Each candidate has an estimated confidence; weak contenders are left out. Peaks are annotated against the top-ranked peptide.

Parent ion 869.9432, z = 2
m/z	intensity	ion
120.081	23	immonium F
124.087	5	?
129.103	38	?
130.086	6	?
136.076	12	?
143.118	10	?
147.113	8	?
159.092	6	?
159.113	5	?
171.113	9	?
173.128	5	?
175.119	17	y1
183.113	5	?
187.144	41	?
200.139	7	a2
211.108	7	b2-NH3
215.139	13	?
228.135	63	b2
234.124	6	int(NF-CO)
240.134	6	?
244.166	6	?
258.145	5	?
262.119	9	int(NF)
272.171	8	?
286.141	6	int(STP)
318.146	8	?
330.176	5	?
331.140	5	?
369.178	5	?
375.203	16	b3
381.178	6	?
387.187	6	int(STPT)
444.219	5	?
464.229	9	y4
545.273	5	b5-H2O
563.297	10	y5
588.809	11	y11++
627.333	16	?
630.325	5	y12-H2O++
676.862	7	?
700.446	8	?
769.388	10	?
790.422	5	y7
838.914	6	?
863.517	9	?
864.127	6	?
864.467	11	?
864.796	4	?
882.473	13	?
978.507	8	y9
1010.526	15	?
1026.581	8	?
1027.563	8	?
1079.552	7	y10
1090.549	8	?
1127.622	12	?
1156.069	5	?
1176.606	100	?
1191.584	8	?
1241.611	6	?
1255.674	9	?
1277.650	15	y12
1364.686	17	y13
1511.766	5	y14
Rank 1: LNFSTPTSTNIVSVCR, very strong
Modifications: none | Calculated monoisotopic mass: 1737.8720 Da | Precursor mass error: -0.1 ppm | Taxon: Homo sapiens | Observed mass: 1737.872 Da | Order not fixed by the main ion series: L1-N2, S8-T9, N10-I11, S13-C15

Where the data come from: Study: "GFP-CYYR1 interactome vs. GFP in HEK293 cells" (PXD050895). The sample was prepared from Homo sapiens. The study asks which proteins interact with the previously uncharacterised protein CYYR1. HEK293 cells were transfected with GFP-CYYR1 or GFP alone, and lysates were purified on GFP-Trap resin and compared by label-free quantitative proteomics, with five biological replicates per condition. Conditions of this sample: strain: HEK293; material: cell lysate; extract: GFP-Trap affinity pull-down. Proteolysis was carried out with trypsin. Setup: Q Exactive HF-X, HCD.